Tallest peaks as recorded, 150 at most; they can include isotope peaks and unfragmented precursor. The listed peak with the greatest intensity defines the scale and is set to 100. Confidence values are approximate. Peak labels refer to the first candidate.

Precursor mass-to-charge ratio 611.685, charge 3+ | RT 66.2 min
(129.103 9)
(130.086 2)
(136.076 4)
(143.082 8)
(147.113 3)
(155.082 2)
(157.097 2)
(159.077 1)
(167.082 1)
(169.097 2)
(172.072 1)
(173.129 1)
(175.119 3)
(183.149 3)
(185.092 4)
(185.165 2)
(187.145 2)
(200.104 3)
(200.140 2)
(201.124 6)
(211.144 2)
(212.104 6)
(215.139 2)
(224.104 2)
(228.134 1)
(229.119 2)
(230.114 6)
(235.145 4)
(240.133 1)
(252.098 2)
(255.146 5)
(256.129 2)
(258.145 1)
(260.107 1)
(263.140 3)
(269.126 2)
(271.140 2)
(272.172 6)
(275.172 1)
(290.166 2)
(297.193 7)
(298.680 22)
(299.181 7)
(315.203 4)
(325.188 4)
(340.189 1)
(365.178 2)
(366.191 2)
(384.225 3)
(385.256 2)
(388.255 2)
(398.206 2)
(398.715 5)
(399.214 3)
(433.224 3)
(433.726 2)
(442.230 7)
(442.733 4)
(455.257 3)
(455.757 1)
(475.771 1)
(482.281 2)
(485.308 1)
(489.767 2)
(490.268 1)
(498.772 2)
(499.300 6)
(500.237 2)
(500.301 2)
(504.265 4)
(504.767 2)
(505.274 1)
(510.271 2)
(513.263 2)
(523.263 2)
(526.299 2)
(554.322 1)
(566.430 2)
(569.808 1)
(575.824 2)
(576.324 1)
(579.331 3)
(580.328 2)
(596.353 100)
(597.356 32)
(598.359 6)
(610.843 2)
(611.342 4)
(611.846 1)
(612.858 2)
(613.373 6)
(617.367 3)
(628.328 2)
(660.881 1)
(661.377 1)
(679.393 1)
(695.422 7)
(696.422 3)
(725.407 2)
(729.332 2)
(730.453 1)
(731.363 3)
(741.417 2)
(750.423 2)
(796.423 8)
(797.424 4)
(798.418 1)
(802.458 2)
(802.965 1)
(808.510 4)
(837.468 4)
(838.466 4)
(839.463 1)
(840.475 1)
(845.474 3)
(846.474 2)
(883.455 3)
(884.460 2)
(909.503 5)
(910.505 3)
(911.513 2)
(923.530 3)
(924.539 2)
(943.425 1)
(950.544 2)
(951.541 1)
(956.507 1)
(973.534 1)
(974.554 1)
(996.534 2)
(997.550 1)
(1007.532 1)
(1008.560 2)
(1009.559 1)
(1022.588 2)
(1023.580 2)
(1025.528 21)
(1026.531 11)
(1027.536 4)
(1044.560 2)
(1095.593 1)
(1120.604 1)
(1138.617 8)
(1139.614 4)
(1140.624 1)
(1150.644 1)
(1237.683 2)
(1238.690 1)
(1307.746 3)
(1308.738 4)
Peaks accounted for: 143.082 -> b2+, 157.097 -> internal SP-CO, 159.077 -> internal AS, 167.082 -> internal SP-H2O, 169.097 -> internal PA, 173.129 -> internal SL-CO, 175.119 -> y1+, 183.149 -> internal LP-CO, 185.092 -> internal SP, 200.140 -> internal AK, 201.124 -> internal SL, 211.144 -> internal LP, 212.104 -> b3-H2O+, 228.134 -> internal NL, 229.119 -> internal LD, 230.114 -> b3+, 255.146 -> y2-NH3+, 256.129 -> internal ASP, 272.172 -> y2+, 290.166 -> y5-NH3++, 297.193 -> internal PAK, 298.680 -> y5++, 299.181 -> y5++ isotope, 325.188 -> internal PNL, 384.225 -> internal SPAK, 385.256 -> y3+, 398.206 -> b5+, 499.300 -> y4+, 500.237 -> internal PSSLD, 500.301 -> y4+ isotope, 504.265 -> b11-H2O++, 504.767 -> b11-H2O++ isotope, 505.274 -> b11-H2O++ 2nd isotope, 513.263 -> b11++, 526.299 -> b6+, 569.808 -> b12++, 579.331 -> y5-NH3+, 596.353 -> y5+, 597.356 -> y5+ isotope, 598.359 -> y5+ 2nd isotope, 695.422 -> y6+, 696.422 -> y6+ isotope, 802.458 -> y15++, 802.965 -> y15++ isotope, 808.510 -> y7+, 837.468 -> y16-NH3++, 923.530 -> y8+, 924.539 -> y8+ isotope, 1025.528 -> b11+, 1026.531 -> b11+ isotope, 1027.536 -> b11+ 2nd isotope, 1120.604 -> b12-H2O+, 1138.617 -> b12+, 1139.614 -> b12+ isotope, 1140.624 -> b12+ 2nd isotope, 1237.683 -> b13+, 1238.690 -> b13+ isotope, 1307.746 -> y12+
Shortlist:
1. AASPAKPSSLDLVPNLPR - high, 99%
Chemical formula: C81H137N23O25; Theoretical neutral mass: 1832.0156 Da; Matched intensity: 63%; Backbone bonds with an ion: 12 of 17; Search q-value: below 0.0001; Observed mass: 1832.033 Da; Stretches of unproven order: P4-A5, P7-L10

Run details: The biological source of the sample is Mus musculus. Experimental condition: material: brain tryptic digest; dose: 100 ng peptide injected. Digest: trypsin. The measurements used Q Exactive as the mass spectrometer and HCD for fragmentation.